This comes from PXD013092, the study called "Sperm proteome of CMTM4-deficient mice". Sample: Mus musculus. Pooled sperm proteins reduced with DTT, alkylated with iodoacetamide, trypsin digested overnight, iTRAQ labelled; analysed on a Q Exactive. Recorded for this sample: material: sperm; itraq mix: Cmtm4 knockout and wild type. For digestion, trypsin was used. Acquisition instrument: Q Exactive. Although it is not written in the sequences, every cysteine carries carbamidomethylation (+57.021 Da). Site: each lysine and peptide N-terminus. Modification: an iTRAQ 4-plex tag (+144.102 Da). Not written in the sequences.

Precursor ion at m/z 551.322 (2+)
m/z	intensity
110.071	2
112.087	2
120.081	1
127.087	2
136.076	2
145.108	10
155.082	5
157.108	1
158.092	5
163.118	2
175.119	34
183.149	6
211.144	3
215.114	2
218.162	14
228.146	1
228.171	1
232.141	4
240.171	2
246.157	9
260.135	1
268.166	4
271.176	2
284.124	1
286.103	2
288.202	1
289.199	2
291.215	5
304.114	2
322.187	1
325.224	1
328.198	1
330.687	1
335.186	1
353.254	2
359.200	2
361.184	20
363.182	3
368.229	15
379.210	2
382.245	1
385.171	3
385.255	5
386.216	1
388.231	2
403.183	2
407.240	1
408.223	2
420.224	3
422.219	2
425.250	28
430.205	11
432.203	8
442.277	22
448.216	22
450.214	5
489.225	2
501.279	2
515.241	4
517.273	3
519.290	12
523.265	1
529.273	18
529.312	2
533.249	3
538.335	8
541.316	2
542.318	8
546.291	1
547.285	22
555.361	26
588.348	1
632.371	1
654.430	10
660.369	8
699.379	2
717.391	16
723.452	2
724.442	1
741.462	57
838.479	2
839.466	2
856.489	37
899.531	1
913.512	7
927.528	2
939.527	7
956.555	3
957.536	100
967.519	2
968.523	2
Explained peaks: y1 +R 175.119; y2 +I 288.202; y3 +P 385.255; y4 +G 442.277; y5 +I 555.361; y6 +V 654.430; y7 +S 741.462; y8 +D 856.489; b1 +T 246.157; b2 +D 361.184; b3 +S 448.216; b4 +V 547.285; b5 +I 660.369; b6 +G 717.391; b8 +PI 927.528; y1-H2O 157.108; y1-NH3 158.092; y2-NH3 271.176; y3-NH3 368.229; y4-NH3 425.250; y5-NH3 538.335; y7-H2O 723.452; y7-NH3 724.442; y8-H2O 838.479; y8-NH3 839.466; b3-H2O 430.205; b4-H2O 529.273; b6-H2O 699.379; a1 218.162; a3 420.224; a4 519.290; a5 632.371; a8 899.531; prec-H2O(2+) 542.318; int GP-CO 127.087; int GP 155.082; int PI-CO 183.149; int PI 211.144; int IGP 268.166; imm R-NH3 112.087; intact tag 145.108
Peptide candidates:
1. TDSVIGPIR: firm
Mods: only the fixed ones | Share of listed intensity explained: 68% | Bond coverage: 8 of 8 | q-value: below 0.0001 | Taxon: Mus musculus | Observed mass: 1100.629 Da | Residues the ladder does not order: none